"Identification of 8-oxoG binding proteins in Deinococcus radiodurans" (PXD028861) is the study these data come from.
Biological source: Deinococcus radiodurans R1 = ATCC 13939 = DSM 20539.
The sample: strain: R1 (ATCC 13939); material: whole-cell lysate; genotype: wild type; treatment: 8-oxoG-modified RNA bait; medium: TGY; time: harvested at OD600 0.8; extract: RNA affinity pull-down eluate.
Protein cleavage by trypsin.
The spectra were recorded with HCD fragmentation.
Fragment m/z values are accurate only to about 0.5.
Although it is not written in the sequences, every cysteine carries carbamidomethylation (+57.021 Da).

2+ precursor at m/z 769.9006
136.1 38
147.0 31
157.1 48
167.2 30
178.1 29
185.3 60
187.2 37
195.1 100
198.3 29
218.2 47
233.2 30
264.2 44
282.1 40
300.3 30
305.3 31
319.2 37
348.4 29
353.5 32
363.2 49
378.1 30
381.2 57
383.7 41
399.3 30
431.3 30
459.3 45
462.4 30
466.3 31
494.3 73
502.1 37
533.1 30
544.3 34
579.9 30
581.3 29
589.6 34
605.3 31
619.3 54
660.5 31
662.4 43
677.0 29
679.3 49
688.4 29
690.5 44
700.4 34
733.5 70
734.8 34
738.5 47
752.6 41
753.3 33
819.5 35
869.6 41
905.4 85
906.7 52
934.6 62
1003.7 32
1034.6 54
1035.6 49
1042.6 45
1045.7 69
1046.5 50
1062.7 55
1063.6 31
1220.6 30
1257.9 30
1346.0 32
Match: GHSVLLLEGHDYAK [99%]
PTMs: none
Formula: C69H107N19O21
Calculated monoisotopic mass: 1537.7889 Da
Error: -1.5 ppm
Bond coverage: 7 of 13
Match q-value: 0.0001
From protein: Glycerol-3-phosphate dehydrogenase (DR_1019, Q9RVK8)
Species: Deinococcus radiodurans
Order not shown by the fragments: G1-H2, V4-L5, H10-Y12, A13-K14
Fragment ions: 218.2 [y2 +AK]; 690.5 [y6]; 819.5 [y7 +E]; 1045.7 [y9 +LL]; 1257.9 [y11 +VL]; 195.1 [b2 +GH]; 282.1 [b3 +S]; 494.3 [b5 +VL]; 906.7 [b9]; 178.1 [b2-NH3]; 264.2 [b3-H2O]; 167.2 [a2]; 363.2 [b4-H2O or y3-H2O]; 381.2 [y3 or b4]; 579.9 [y10++ or b11++]; 136.1 [immonium Y]; 1046.5 [y9 isotope]